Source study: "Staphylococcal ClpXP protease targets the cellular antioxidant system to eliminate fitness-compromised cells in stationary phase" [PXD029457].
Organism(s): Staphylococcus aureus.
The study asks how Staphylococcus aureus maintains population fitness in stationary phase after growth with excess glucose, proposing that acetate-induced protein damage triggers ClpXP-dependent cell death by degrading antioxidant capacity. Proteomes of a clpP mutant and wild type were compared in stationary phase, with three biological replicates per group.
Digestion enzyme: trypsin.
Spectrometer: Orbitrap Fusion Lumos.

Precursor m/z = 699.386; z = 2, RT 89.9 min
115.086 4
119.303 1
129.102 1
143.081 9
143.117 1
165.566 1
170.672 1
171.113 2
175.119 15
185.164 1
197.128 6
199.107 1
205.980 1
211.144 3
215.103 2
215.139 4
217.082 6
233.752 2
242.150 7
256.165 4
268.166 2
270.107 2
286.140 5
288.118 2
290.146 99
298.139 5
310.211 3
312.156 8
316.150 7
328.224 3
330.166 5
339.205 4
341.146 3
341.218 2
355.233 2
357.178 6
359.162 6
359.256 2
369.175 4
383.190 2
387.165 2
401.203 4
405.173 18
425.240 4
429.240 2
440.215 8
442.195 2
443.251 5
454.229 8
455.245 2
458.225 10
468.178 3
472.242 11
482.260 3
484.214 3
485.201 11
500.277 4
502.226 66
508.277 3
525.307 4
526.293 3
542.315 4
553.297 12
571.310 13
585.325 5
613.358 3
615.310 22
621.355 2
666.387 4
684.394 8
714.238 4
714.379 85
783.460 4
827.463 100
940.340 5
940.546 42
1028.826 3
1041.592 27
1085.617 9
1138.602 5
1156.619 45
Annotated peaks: 827.463 = y7 | 290.146 = y2 | 714.379 = y6 | 502.226 = y4 | 1156.619 = y10 | 940.546 = y8 | 1041.592 = y9 | 615.310 = y5 | 405.173 = y3 | 175.119 = y1 | 571.310 = b6 | 553.297 = b6-H2O | 485.201 = y4-NH3 | 458.225 = b5 | 143.081 = b2 | 684.394 = b7 | 440.215 = b5-H2O | 312.156 = internal DTL-H2O | 316.150 = internal VDT | 242.150 = b3 | 217.082 = internal DT | 357.178 = b4 | 197.128 = internal TL-H2O | 330.166 = internal DTL | 298.139 = internal VDT-H2O | 286.140 = internal AVD | 443.251 = internal DTLI | 1138.602 = y10-H2O | 425.240 = internal VIPN(+0.98) | 666.387 = b7-H2O | 215.139 = internal TL | 115.086 = a2 | 783.460 = b8 | 211.144 = internal IP | 328.224 = internal TLI | 310.211 = internal VIP | 484.214 = y4-H2O | 387.165 = y3-H2O | 215.103 = internal VD | 171.113 = internal AV | 143.117 = internal AV-CO
Suggested sequence: AAVDTLIVIPN(+0.98)DR
Match confidence: high
Modifications: deamidation on N11 | Formula: C61H104N16O21 | Intensity explained: 84% | Backbone bonds with an ion: 11 of 12 | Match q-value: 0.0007